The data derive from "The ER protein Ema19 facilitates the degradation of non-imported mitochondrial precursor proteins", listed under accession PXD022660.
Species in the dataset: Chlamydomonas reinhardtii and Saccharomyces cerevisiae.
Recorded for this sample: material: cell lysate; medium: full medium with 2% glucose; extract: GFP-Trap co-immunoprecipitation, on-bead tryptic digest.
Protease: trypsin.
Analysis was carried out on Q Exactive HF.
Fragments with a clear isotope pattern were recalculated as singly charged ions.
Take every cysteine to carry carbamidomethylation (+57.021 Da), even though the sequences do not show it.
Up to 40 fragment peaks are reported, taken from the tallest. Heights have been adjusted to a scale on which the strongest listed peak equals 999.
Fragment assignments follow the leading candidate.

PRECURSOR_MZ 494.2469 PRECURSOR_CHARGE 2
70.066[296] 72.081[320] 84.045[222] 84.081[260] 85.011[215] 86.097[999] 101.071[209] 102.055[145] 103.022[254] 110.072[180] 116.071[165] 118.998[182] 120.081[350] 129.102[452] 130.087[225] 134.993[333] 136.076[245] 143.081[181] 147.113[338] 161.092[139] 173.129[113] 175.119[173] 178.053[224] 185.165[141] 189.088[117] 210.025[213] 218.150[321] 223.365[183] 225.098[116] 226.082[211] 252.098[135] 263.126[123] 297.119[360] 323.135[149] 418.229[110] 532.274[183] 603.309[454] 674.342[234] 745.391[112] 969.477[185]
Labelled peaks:
147.113  y1 +K
218.150  y2 +A
418.229  y4 +AE
532.274  y5 +N
603.309  y6 +A
674.342  y7 +A
745.391  y8 +A
129.102  y1-H2O
130.087  y1-NH3
225.098  b2-H2O
226.082  b2-NH3
297.119  b3-NH3
101.071  a1
84.045  E-H2O immonium
84.081  K-NH3 immonium
102.055  E immonium
Call: QNAAANAEAK
Assignment confidence: firm, 99%
Mods: none
Precursor mass error: +1.1 ppm
Bonds covered: 7 of 9
Neutral mass: 986.479 Da
Residues whose order the peaks leave open: Q1-N2, A7-E8